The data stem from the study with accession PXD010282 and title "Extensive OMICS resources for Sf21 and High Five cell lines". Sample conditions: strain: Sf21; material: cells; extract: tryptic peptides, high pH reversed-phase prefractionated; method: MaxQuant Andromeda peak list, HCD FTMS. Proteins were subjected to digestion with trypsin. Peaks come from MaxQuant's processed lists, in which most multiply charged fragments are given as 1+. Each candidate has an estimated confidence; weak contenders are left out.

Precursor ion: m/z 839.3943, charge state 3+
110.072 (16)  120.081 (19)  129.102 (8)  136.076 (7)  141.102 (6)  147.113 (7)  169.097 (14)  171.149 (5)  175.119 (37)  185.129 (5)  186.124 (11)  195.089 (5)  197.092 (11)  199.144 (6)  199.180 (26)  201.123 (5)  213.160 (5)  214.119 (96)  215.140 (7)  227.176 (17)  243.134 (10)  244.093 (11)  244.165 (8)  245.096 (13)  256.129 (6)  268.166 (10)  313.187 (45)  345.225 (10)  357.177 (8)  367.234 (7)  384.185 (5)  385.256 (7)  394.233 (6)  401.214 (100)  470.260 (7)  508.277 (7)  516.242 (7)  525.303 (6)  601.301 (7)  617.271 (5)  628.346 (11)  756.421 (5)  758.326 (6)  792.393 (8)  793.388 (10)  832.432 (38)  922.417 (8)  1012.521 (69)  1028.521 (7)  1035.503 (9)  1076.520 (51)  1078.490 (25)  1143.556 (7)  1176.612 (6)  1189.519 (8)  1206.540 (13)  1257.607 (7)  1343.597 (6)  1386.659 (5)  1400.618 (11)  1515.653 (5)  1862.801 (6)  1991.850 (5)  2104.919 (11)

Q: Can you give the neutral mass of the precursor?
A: Multiplying (m/z − 1.00728) by 3 gives a neutral mass of 2515.161 Da.

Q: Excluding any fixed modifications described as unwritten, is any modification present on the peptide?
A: None.

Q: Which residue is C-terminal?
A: Arginine, written R.

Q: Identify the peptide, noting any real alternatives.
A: VNVVLEEAFDGHQGNDLYDPER, confident

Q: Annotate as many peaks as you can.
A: 175.12 y1, 401.21 y3, 516.24 y4, 792.39 y6, 1078.49 y9, 1206.54 y10, 1343.60 y11, 1400.62 y12, 1515.65 y13, 758.33 y13++, 1862.80 y16, 1991.85 y17, 2104.92 y18, 214.12 b2, 313.19 b3, 384.19 y3-NH3, 1189.52 y10-NH3, 197.09 b2-NH3, 186.12 a2, 171.15 internal-VV-CO, 195.09 internal-GH, 199.14 internal-VV, 213.16 internal-VL, 215.14 internal-LE-CO, 243.13 internal-LE, 110.07 H immonium, 120.08 F immonium, 136.08 Y immonium

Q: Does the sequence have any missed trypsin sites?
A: No.

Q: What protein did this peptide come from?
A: Ubiquitin carboxyl-terminal hydrolase 7 (LOC126912510, A0A9R0F3U9, Spodoptera frugiperda), residues 622 to 643; the same sequence is also encoded elsewhere (other genes: 1).